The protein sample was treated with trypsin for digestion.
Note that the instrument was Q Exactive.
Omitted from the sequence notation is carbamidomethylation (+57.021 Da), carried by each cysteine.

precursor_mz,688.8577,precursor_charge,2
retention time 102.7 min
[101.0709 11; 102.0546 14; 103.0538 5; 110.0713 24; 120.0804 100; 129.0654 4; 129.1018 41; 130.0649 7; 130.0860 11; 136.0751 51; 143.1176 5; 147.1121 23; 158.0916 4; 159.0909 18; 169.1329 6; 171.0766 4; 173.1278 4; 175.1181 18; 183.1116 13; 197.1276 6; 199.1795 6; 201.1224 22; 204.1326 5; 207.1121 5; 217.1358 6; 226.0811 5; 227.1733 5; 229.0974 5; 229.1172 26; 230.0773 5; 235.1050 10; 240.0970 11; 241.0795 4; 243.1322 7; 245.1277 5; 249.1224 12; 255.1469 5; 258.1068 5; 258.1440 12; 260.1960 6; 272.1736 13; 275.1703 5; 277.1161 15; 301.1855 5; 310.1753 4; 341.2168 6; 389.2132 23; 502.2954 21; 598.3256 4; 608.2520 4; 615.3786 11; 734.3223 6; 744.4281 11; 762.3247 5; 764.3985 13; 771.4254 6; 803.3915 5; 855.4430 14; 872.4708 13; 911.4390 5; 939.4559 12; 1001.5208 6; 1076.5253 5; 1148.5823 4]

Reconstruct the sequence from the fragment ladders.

The precursor sits at m/z 688.8577 with charge 2+, so the neutral mass is 1375.701 Da.

Starting from water plus a proton (19.018), the y series reads from the C-terminus:
y1 147.1121: +128.0943 = K
y2 275.1703: +128.0582 = Q
y3 389.2132: +114.0429 = N
y4 502.2954: +113.0822 = L/I
y5 615.3786: +113.0832 = L/I
y6 744.4281: +129.0495 = E
y7 872.4708: +128.0427 = Q
y8 1001.5208: +129.0500 = E
y9 1148.5823: +147.0615 = F
The last y ion falls 228.13 short of MH+, which corresponds to possibly D + L/I, or E + V

b series, N-terminal residue first, counted from a proton (1.007):
b2 229.1172: +228.1099 = possibly D + L/I, or E + V, or M + P
b ion 762.3247: +533.2075 = residues left unassigned

The steps fix [228.1099 Da]FEQELLNQK, where a mass stands for residues that they leave open. Mass does not tell L from I, so L stands for either.

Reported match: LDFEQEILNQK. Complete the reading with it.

Gap 228.1099 -> LD (228.111)
Total: 1375.698 Da calculated, 1375.701 Da from the precursor.

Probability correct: 0.99
Fragment ions: Imm-Q at 101.0709; Imm-E at 102.0546; Imm-F at 120.0804; y1-H2O at 129.1018; y1-NH3 at 130.0860; y1 at 147.1121; int IL-CO at 199.1795; a2 at 201.1224; int IL at 227.1733; b2 at 229.1172; int EQ-H2O at 240.0970; int EI at 243.1322; int FE-CO at 249.1224; int EQ at 258.1068; y2-NH3 at 258.1440; y2 at 275.1703; int FE at 277.1161; int ILN at 341.2168; y3 at 389.2132; y4 at 502.2954; y5 at 615.3786; y6 at 744.4281; b6 at 762.3247; y7 at 872.4708; y8 at 1001.5208; y9 at 1148.5823